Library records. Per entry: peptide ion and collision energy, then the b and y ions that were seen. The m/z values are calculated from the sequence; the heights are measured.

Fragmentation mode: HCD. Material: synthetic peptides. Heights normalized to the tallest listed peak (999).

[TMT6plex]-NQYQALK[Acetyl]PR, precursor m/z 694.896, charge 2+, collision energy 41
(175.119 999) = y(1)
(272.172 739) = y(2)
(344.213 789) = b(1)
(442.277 240) = y(3)
(472.272 969) = b(2)
(555.361 170) = y(4)
(626.398 220) = y(5)
(635.335 549) = b(3)
(754.457 230) = y(6)
(763.394 849) = b(4)
(834.431 829) = b(5)
(917.520 200) = y(7)
(947.515 310) = b(6)
(1045.579 140) = y(8)

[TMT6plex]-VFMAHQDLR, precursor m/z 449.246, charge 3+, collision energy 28
(175.119 290) = y(1)
(288.203 999) = y(2)
(329.239 90) = b(1)
(334.677 390) = y(5)^2
(370.196 80) = y(6)^2
(403.230 140) = y(3)
(408.225 170) = b(5)^2
(472.255 110) = b(6)^2
(476.307 320) = b(2)
(509.250 40) = y(8)^2
(529.768 929) = b(7)^2
(531.289 589) = y(4)
(607.348 320) = b(3)
(668.347 190) = y(5)
(678.385 659) = b(4)
(739.385 80) = y(6)

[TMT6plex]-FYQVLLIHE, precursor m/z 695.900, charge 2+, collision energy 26
(285.119 999) = y(2)
(377.239 40) = b(1)
(398.203 150) = y(3)
(511.287 40) = y(4)
(540.302 40) = b(2)
(622.374 120) = b(8)^2
(624.372 20) = y(5)
(668.361 150) = b(3)

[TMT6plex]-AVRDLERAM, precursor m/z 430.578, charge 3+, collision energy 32
(150.058 370) = y(1)
(221.095 160) = y(2)
(278.692 290) = b(3)^2
(301.207 999) = b(1)
(336.206 569) = b(4)^2
(377.197 270) = y(3)
(392.748 180) = b(5)^2
(400.276 480) = b(2)
(457.269 719) = b(6)^2
(495.263 130) = y(8)^2
(506.239 789) = y(4)
(619.323 679) = y(5)
(734.350 619) = y(6)
(913.530 70) = b(6)